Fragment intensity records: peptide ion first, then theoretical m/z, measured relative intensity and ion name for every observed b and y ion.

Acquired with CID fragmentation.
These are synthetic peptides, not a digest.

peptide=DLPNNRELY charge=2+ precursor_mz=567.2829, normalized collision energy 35
182.081 40 y1
229.118 30 b2
295.165 20 y2
420.204 20 b7(2+)
453.227 999 y7(2+)
476.746 170 b8(2+)
509.769 20 y8(2+)
808.395 10 y6
839.401 30 b7
905.448 110 y7
952.485 110 b8

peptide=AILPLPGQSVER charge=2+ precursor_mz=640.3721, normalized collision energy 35
298.213 60 b3
386.701 60 y7(2+)
395.265 20 b4
491.769 999 y9(2+)
508.349 60 b5
548.311 390 y10(2+)
618.321 20 y5
772.395 290 y7
885.479 10 y8
982.532 360 y9

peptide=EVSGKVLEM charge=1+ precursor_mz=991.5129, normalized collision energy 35
373.172 40 b4
501.267 250 b5
600.335 709 b6
619.348 60 y5
676.370 140 y6
713.419 889 b7
763.402 290 y7
842.462 999 b8
862.470 90 y8